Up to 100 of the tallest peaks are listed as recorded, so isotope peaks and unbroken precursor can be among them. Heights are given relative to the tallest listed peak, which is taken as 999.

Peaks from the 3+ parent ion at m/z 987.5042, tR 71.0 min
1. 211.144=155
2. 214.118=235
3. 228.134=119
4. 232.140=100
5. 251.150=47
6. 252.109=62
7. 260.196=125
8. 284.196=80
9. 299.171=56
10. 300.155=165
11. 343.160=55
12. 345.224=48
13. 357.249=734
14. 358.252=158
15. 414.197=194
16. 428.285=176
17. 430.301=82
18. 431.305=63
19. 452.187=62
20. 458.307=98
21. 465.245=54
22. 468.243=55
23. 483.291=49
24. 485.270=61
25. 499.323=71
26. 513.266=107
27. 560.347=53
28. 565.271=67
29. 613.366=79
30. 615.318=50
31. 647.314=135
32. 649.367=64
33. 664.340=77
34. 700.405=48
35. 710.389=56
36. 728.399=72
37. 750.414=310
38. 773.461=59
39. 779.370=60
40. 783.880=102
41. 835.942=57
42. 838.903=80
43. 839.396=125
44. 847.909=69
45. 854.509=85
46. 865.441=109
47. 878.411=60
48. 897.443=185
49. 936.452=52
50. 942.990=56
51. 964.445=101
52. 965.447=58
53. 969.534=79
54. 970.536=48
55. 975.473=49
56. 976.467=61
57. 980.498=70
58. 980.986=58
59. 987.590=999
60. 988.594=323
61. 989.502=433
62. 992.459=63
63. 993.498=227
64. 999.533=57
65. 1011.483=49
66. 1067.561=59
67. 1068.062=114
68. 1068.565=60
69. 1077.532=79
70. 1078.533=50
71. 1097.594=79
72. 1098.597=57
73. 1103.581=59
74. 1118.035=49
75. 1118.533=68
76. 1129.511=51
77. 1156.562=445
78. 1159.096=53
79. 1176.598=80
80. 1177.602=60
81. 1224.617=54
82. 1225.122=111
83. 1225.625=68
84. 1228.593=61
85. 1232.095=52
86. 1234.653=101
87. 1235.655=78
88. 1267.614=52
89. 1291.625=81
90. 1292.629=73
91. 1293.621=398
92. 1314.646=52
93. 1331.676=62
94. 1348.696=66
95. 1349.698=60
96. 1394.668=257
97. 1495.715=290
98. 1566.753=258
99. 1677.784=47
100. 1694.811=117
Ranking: {"AEVNVDQAHLVDLAHNHQDQLNAAPIK": "almost certain, 99%"}
PTMs: none; Matched intensity: 38%; Cleavages seen: 19 of 26; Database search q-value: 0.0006; Measured neutral mass: 2959.491 Da; Termini: one end was not made by the enzyme
Explained peaks: [(260.196, "y2"), (357.249, "y3"), (428.285, "y4"), (499.323, "y5"), (613.366, "y6"), (854.509, "y8"), (969.534, "y9"), (485.270, "y9^2+"), (1097.594, "y10"), (1234.653, "y11"), (1348.696, "y12"), (1067.561, "y19^2+"), (1224.617, "y22^2+"), (300.155, "b3"), (414.197, "b4"), (513.266, "b5"), (964.445, "b9"), (1077.532, "b10"), (1176.598, "b11"), (1291.625, "b12"), (1118.035, "b20^2+"), (1331.676, "y12-NH3"), (1293.621, "b24-H2O^2+"), (936.452, "a9"), (299.171, "int LNA"), (343.160, "int EVN"), (452.187, "int DQAH"), (465.245, "int HLVD"), (358.252, "y3 13C"), (965.447, "b9 13C"), (970.536, "y9 13C"), (1068.062, "y19^2+ 13C"), (1068.565, "y19^2+ 13C2"), (1078.533, "b10 13C"), (1098.597, "y10 13C"), (1118.533, "b20^2+ 13C"), (1177.602, "b11 13C"), (1225.122, "y22^2+ 13C"), (1225.625, "y22^2+ 13C2"), (1235.655, "y11 13C"), (1292.629, "b12 13C"), (1349.698, "y12 13C")]

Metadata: Sampled organism(s): Staphylococcus aureus. The proteins underwent trypsin digestion. The experiment used Q Exactive HF as its mass spectrometer.